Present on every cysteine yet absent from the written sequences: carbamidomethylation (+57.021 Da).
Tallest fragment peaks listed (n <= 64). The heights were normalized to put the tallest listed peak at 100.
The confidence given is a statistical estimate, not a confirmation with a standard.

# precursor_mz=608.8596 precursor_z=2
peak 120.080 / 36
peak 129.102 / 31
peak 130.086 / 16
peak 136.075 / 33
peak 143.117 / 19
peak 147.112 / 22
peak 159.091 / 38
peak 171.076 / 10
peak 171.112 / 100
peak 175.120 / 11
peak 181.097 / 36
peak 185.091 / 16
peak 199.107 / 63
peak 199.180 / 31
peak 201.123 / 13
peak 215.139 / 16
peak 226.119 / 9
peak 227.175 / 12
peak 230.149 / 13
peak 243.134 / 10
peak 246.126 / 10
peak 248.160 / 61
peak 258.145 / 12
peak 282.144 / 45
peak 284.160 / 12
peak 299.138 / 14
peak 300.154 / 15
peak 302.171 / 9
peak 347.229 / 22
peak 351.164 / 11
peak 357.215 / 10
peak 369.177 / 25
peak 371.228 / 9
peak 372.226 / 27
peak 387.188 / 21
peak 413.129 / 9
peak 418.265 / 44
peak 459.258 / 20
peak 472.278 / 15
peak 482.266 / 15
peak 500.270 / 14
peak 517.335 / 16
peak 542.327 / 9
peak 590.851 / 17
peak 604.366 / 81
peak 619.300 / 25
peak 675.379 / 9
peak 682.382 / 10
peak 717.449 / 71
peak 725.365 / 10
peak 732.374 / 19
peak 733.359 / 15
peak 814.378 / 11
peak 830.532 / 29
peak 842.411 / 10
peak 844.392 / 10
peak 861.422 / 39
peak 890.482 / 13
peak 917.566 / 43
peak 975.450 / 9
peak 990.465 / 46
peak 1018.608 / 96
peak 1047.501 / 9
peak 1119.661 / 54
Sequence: PTTSLISVAVTK, secure
Mods: none | Precursor mass error: -2.3 ppm | Explained intensity: 65% | Bond coverage: 11 of 11 | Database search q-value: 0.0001 | Source protein: Alpha-aminoadipic semialdehyde dehydrogenase (ALDH7A1, P49419) | Position in protein: 221-232 | Taxon: Homo sapiens
Identified fragments:
peak 120.080 / 36 = unassigned
peak 129.102 / 31 = y1-H2O
peak 130.086 / 16 = y1-NH3
peak 136.075 / 33 = unassigned
peak 143.117 / 19 = unassigned
peak 147.112 / 22 = y1
peak 159.091 / 38 = unassigned
peak 171.076 / 10 = unassigned
peak 171.112 / 100 = a2
peak 175.120 / 11 = unassigned
peak 181.097 / 36 = b2-H2O
peak 185.091 / 16 = unassigned
peak 199.107 / 63 = b2
peak 199.180 / 31 = internal LI-CO
peak 201.123 / 13 = internal SL
peak 215.139 / 16 = unassigned
peak 226.119 / 9 = unassigned
peak 227.175 / 12 = internal LI
peak 230.149 / 13 = y2-H2O
peak 243.134 / 10 = unassigned
peak 246.126 / 10 = unassigned
peak 248.160 / 61 = y2
peak 258.145 / 12 = internal SVA
peak 282.144 / 45 = b3-H2O
peak 284.160 / 12 = internal TSL-H2O
peak 299.138 / 14 = unassigned
peak 300.154 / 15 = b3
peak 302.171 / 9 = internal TSL
peak 347.229 / 22 = y3
peak 351.164 / 11 = unassigned
peak 357.215 / 10 = internal SVAV
peak 369.177 / 25 = b4-H2O
peak 371.228 / 9 = internal ISVA
peak 372.226 / 27 = unassigned
peak 387.188 / 21 = b4
peak 413.129 / 9 = unassigned
peak 418.265 / 44 = y4
peak 459.258 / 20 = unassigned
peak 472.278 / 15 = a5
peak 482.266 / 15 = unassigned
peak 500.270 / 14 = b5
peak 517.335 / 16 = y5
peak 542.327 / 9 = unassigned
peak 590.851 / 17 = unassigned
peak 604.366 / 81 = y6
peak 619.300 / 25 = unassigned
peak 675.379 / 9 = unassigned
peak 682.382 / 10 = b7-H2O
peak 717.449 / 71 = y7
peak 725.365 / 10 = unassigned
peak 732.374 / 19 = unassigned
peak 733.359 / 15 = unassigned
peak 814.378 / 11 = unassigned
peak 830.532 / 29 = y8
peak 842.411 / 10 = unassigned
peak 844.392 / 10 = unassigned
peak 861.422 / 39 = unassigned
peak 890.482 / 13 = unassigned
peak 917.566 / 43 = y9
peak 975.450 / 9 = unassigned
peak 990.465 / 46 = unassigned
peak 1018.608 / 96 = y10
peak 1047.501 / 9 = unassigned
peak 1119.661 / 54 = y11

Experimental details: Sampled organism(s): Homo sapiens. Sample details: material: retinal pigment epithelium, organelle-enriched fraction; clinical group: early AMD (Minnesota Grading System stage 2). Proteins were subjected to digestion with trypsin. Mass spectrometer: Orbitrap Fusion Lumos.